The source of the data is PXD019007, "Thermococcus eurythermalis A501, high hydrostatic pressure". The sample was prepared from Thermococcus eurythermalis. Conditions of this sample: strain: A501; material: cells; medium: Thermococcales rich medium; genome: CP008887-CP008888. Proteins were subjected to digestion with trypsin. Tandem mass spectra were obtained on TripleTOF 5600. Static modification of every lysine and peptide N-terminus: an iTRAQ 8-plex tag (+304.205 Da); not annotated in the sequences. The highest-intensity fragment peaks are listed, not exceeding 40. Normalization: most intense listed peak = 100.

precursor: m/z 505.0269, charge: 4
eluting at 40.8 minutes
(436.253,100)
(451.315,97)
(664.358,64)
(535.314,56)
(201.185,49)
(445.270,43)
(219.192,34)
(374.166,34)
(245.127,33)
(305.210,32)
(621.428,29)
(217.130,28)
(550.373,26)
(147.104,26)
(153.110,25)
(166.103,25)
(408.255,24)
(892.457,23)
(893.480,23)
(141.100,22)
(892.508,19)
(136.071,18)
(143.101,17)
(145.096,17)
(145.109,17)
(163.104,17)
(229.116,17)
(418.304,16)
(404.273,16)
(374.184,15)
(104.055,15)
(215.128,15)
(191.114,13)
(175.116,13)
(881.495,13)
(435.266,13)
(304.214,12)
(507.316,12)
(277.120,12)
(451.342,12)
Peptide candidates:
1. MVEIDPFEMAVK - 99%
PTMs: only the fixed ones
Elemental formula: C77[13C]14H149N19[15N]2O25S2
Monoisotopic mass: 2016.0885 Da
From protein: Glutamate dehydrogenase (TEU_05665, A0A097QTR2)
Position in protein: 1-12
Observed mass: 2016.078 Da
Order taken from the database: I4-D5, P6-F7, E8-M9
Assignments: y_1 +K = 451.315, y_2 +V = 550.373, y_3 +A = 621.428, y_5 +EM = 881.495, b_1 +M = 436.253, b_2 +V = 535.314, b_3 +E = 664.358, b_5 +ID = 892.457, a_1 = 408.255, a_2 = 507.316, int PFE = 374.166, immonium M = 104.055, intact tag = 305.210